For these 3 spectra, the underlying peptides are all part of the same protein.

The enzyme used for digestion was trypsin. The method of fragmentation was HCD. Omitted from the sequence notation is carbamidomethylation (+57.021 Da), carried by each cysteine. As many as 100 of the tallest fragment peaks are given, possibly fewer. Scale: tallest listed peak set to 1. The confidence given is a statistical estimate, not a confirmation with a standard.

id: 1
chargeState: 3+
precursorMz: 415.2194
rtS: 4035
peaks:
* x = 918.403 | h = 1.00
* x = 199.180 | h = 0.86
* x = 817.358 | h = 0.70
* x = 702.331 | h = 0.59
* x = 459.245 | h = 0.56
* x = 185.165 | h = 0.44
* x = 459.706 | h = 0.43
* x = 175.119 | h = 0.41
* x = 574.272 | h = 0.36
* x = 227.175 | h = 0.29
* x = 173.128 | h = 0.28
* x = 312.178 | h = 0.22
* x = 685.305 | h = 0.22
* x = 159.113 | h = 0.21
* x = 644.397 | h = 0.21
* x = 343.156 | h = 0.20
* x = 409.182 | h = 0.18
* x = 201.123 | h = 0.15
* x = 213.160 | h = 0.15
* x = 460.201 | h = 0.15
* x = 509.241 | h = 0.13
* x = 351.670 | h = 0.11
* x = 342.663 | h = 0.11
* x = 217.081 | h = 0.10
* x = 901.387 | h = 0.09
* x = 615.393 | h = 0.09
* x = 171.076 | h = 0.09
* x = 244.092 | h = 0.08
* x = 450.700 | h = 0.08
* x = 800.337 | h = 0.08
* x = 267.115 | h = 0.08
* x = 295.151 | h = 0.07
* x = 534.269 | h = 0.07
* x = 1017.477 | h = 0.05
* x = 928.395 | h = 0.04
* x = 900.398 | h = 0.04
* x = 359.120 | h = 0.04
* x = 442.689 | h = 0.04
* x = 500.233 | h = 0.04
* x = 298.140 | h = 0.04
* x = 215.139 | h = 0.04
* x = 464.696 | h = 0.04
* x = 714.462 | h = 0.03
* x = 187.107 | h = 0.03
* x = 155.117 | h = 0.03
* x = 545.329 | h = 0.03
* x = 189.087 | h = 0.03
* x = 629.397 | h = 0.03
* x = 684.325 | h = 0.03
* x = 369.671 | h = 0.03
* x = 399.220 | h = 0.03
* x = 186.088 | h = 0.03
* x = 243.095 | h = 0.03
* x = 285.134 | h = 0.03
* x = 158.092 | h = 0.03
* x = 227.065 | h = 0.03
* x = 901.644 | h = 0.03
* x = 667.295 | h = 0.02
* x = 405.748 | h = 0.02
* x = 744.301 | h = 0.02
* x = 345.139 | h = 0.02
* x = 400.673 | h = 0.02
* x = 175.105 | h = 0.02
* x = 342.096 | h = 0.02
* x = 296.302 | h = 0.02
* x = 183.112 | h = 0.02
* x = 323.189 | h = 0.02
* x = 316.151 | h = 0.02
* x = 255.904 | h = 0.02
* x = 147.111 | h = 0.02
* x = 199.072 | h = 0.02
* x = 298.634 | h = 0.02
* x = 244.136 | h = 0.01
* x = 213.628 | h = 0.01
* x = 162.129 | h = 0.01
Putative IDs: {"ILVTDQDFHR": "99%"}
Peaks accounted for: 175.119 is y1, 312.178 is y2, 459.245 is y3, 574.272 is y4, 702.331 is y5, 351.670 is y5++, 817.358 is y6, 409.182 is y6++, 918.403 is y7, 459.706 is y7++, 1017.477 is y8, 509.241 is y8++, 227.175 is b2, 158.092 is y1-NH3, 295.151 is y2-NH3, 684.325 is y5-H2O, 685.305 is y5-NH3, 342.663 is y5-H2O++, 343.156 is y5-NH3++, 800.337 is y6-NH3, 400.673 is y6-NH3++, 900.398 is y7-H2O, 901.387 is y7-NH3, 450.700 is y7-H2O++, 500.233 is y8-H2O++, 199.180 is a2, 173.128 is int(VT-CO), 183.112 is int(VT-H2O), 185.165 is int(LV-CO), 189.087 is int(TD-CO), 199.072 is int(TD-H2O), 201.123 is int(VT), 213.160 is int(LV), 217.081 is int(TD), 244.092 is int(DQ), 285.134 is int(FH), 298.140 is int(VTD-H2O), 316.151 is int(VTD), 345.139 is int(TDQ), 359.120 is int(DQD)

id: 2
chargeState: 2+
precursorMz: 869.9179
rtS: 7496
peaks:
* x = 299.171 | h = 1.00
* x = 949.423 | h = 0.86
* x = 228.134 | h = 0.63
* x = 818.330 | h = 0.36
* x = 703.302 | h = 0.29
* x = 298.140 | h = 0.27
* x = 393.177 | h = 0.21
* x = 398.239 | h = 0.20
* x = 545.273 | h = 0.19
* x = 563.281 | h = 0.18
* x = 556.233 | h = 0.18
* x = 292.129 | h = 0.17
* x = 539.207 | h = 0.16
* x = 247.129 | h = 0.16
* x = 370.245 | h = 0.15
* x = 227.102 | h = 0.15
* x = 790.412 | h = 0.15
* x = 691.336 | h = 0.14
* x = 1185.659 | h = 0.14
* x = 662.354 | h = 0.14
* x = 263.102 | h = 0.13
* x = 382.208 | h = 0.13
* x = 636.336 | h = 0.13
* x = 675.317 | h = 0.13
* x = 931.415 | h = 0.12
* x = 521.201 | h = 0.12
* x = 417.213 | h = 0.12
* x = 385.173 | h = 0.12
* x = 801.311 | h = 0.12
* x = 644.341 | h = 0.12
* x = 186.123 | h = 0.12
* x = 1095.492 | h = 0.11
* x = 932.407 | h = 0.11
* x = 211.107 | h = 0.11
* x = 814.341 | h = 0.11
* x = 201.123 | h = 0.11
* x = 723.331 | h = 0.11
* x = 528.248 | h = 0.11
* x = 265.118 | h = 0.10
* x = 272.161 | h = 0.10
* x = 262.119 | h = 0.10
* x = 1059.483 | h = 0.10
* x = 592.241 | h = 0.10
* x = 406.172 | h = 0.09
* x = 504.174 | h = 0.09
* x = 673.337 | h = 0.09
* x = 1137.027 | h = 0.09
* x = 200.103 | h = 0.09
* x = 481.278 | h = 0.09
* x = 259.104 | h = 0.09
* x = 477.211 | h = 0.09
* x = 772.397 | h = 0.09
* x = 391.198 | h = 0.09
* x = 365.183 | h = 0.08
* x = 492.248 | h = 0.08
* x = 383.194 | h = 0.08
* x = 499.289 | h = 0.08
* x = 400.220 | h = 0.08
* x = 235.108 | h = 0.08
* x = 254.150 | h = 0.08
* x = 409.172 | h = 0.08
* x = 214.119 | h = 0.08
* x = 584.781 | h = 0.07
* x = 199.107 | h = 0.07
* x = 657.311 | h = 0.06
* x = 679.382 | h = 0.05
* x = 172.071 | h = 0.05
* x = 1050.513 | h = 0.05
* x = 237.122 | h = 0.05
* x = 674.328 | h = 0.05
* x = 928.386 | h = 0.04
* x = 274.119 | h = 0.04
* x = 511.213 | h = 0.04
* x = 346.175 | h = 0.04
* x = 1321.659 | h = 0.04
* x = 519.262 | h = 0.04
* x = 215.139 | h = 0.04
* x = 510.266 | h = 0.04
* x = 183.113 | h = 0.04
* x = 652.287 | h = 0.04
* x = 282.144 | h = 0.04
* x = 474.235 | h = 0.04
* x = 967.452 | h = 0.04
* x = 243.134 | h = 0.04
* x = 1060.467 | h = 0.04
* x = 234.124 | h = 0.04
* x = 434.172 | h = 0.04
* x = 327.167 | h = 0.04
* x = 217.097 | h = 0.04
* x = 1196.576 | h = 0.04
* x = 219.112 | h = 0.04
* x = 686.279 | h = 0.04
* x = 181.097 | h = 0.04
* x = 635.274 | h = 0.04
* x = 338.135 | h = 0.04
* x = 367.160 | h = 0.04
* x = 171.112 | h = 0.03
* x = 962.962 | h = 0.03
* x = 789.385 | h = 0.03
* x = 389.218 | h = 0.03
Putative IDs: {"VQAVTYQPEASGNFDL": "99%"}
Peaks accounted for: 247.129 is y2, 652.287 is y6, 723.331 is y7, 949.423 is y9, 228.134 is b2, 299.171 is b3, 398.239 is b4, 499.289 is b5, 662.354 is b6, 790.412 is b7, 635.274 is y6-NH3, 931.415 is y9-H2O, 932.407 is y9-NH3, 1059.483 is y10-H2O, 1060.467 is y10-NH3, 211.107 is b2-NH3, 282.144 is b3-NH3, 481.278 is b5-H2O, 644.341 is b6-H2O, 772.397 is b7-H2O, 370.245 is a4, 254.150 is int(AVT-H2O), 259.104 is int(SGN), 272.161 is int(AVT), 298.140 is int(PEA), 385.173 is int(PEAS), 393.177 is int(TYQ), 400.220 is int(QAVT), 406.172 is int(SGNF), 492.248 is int(VTYQ), 556.233 is int(PEASGN)

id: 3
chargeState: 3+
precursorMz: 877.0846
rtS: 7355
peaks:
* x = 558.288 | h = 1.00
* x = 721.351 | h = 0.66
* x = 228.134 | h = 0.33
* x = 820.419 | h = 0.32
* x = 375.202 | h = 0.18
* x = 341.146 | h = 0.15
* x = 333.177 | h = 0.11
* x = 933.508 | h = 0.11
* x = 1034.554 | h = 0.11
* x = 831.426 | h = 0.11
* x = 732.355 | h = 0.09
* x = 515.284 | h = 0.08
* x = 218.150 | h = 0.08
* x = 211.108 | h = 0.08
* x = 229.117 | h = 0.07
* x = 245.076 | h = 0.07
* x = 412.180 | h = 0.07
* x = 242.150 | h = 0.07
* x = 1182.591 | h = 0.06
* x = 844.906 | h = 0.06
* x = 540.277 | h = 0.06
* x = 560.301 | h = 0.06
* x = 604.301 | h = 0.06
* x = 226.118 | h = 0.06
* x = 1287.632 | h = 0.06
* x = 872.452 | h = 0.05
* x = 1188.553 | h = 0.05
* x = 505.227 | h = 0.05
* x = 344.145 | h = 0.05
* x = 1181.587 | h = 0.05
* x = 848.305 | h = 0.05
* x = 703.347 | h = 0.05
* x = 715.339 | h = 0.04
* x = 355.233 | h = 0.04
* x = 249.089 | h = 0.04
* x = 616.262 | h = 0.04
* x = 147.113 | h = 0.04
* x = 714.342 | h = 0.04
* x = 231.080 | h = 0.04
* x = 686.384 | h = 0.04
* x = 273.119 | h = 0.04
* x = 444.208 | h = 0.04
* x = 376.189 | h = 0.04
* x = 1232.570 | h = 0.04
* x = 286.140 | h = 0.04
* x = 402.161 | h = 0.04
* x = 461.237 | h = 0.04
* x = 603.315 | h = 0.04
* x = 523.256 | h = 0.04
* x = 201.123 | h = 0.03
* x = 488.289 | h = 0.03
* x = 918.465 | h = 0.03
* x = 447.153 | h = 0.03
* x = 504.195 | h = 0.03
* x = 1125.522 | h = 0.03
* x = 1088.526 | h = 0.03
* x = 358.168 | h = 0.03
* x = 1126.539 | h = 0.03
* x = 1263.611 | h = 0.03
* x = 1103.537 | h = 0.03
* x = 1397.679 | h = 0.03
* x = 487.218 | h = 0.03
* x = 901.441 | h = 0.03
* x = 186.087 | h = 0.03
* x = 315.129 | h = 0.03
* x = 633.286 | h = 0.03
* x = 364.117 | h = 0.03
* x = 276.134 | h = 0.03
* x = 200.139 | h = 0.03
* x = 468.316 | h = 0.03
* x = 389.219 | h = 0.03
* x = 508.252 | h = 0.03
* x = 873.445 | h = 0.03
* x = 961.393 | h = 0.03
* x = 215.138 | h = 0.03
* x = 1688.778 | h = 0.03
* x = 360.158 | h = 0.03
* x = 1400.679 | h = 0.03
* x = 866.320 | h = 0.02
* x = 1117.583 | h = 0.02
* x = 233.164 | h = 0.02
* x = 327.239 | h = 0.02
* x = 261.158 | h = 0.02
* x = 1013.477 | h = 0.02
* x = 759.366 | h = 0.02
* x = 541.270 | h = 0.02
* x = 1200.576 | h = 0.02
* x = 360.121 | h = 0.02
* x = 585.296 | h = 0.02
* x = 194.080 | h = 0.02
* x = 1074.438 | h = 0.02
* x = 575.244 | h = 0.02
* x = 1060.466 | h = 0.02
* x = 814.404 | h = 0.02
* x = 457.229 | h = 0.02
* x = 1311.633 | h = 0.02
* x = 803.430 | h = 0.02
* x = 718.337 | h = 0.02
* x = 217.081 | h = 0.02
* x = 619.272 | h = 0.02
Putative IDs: {"VQFLDEVSGQESEM(ox)TLVYPQDAK": "99%"}
Peaks accounted for: 147.113 is y1, 218.150 is y2, 333.177 is y3, 461.237 is y4, 558.288 is y5, 721.351 is y6, 820.419 is y7, 933.508 is y8, 1034.554 is y9, 1181.587 is y10, 228.134 is b2, 375.202 is b3, 488.289 is b4, 603.315 is b5, 732.355 is b6, 831.426 is b7, 918.465 is b8, 1103.537 is b10, 1232.570 is b11, 201.123 is y2-NH3, 444.208 is y4-NH3, 540.277 is y5-H2O, 703.347 is y6-H2O, 1117.583 is y10-CH4SO, 211.108 is b2-NH3, 714.342 is b6-H2O, 814.404 is b7-NH3, 200.139 is a2, 803.430 is a7, 186.087 is int(GQ), 215.138 is int(TL), 217.081 is int(ES), 226.118 is int(PQ), 229.117 is int(LD), 231.080 is int(M(ox)T-H2O), 233.164 is int(FL-CO), 245.076 is int(DE), 249.089 is int(M(ox)T), 261.158 is int(FL), 273.119 is int(SGQ), 276.134 is int(QF), 315.129 is int(GQE), 341.146 is int(PQD), 344.145 is int(DEV), 364.117 is int(SEM(ox)), 376.189 is int(FLD), 389.219 is int(QFL), 402.161 is int(SGQE), 412.180 is int(PQDA), 457.229 is int(LDEV), 505.227 is int(FLDE), 1182.591 is y10 13C
Looks chimeric with: GALLLVSDNPM(ox)IPDGVK [z=2] - 242.150 is b3, 355.233 is b4, 468.316 is b5, 515.284 is y5, 872.452 is y8, 1188.553 is y11, 1287.632 is y12

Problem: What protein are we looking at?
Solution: Regulator of nucleoside diphosphate kinase (rnk, Q6MQZ8, Bdellovibrio bacteriovorus).

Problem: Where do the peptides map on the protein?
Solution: ILVTDQDFHR (11-20), VQFLDEVSGQESEMTLVYPQDAK (62-84), VQAVTYQPEASGNFDL (123-138).

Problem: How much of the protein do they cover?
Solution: A total of 49 of 138 residues (36%).